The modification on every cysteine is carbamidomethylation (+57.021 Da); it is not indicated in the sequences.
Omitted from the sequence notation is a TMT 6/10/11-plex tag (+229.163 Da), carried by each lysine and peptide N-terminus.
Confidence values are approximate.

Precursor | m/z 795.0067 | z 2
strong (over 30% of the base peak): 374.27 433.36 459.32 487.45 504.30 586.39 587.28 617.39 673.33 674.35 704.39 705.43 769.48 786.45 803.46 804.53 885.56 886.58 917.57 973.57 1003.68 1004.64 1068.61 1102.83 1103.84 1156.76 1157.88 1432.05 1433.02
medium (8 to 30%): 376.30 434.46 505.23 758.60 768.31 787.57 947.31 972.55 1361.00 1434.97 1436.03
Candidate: GSIVSIVSLAGK, confident
PTMs: only the fixed ones
Chemical formula: C66[13C]8H131N15[15N]2O20
Monoisotopic mass: 1587.9965 Da
Share of listed intensity explained: 52%
Protein match: Short chain dehydrogenase (PAPYR_5046, A0ABQ8UIF2)
Residues: 166-177
Order not fixed by the main ion series: G1-S2
Assignments: 704.39 is y5 | 586.39 is b4 | 433.36 is y2 | 504.30 is y3 | 673.33 is b5 | 487.45 is b3 | 1003.68 is y8 | 885.56 is b7 | 374.27 is b2 | 1156.76 is b10 | 1102.83 is y9 | 459.32 is a3 | 674.35 is b5 13C | 803.46 is y6 | 617.39 is y4 | 587.28 is b4 13C | 376.30 is y1 | 505.23 is y3 13C | 972.55 is b8 | 434.46 is y2 13C | 758.60 is a6

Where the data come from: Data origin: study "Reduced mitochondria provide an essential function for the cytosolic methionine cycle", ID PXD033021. The sample was prepared from Paratrimastix pyriformis. Digestion was done with trypsin. The instrument in this experiment was Orbitrap Fusion; ions were fragmented by CID. Expect fragment mass errors of up to 0.5 m/z.